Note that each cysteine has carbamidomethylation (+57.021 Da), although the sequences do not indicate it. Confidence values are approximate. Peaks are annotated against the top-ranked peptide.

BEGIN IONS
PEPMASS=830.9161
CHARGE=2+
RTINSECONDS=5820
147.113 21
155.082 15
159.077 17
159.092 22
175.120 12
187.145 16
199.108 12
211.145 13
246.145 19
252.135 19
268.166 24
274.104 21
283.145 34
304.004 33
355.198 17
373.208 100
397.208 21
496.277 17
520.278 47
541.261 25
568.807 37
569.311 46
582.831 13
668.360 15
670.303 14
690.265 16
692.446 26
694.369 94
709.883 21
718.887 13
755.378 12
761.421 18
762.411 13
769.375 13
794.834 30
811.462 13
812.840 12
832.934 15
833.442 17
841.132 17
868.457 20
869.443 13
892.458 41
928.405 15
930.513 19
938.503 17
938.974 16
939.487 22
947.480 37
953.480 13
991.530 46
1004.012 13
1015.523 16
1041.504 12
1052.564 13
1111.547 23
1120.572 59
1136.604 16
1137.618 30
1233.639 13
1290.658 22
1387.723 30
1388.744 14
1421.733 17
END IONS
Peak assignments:
147.113	y1
155.082	int(PG)
159.077	b2
268.166	int(PGL)
274.104	b3
355.198	y3-H2O
373.208	y3
397.208	int(PGLE)
496.277	y8 2+
520.278	y4
541.261	b6
670.303	b7
694.369	y12 2+
761.421	y6
769.375	b8
892.458	y7
991.530	y8
1120.572	y9
1233.639	y10
1290.658	y11
1387.723	y12
Assignment: SADPGLEVMQLFPEK
Confidence in the match: 0.99
Other contenders: none in contention
Modified residues: none
Elemental formula: C74H117N17O24S
Calculated mass: 1659.8178 Da
Precursor mass error: -0.1 ppm
Matched intensity: 45%
Bonds covered: 11 of 14
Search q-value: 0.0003
Taxon: Danio rerio
Order not shown by the fragments: S1-A2, Q10-L11, P13-E14

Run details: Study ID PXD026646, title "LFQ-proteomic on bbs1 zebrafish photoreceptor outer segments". The sample under study is from Danio rerio. Study of the role of Bbs1/BBSome in zebrafish photoreceptor outer segment protein composition. Outer segments were mechanically isolated and sucrose-gradient enriched from adult (5 month) zygotic bbs1 mutants and wild-type sibling controls (4 pooled samples each) and analysed by label-free quantitative proteomics. Sample details: material: photoreceptor outer segments (retina); genotype: wild type sibling; time: adult, 5 months; extract: sucrose gradient enriched outer segments. Cleavage enzyme: trypsin. Which instrument and fragmentation? Q Exactive HF and HCD.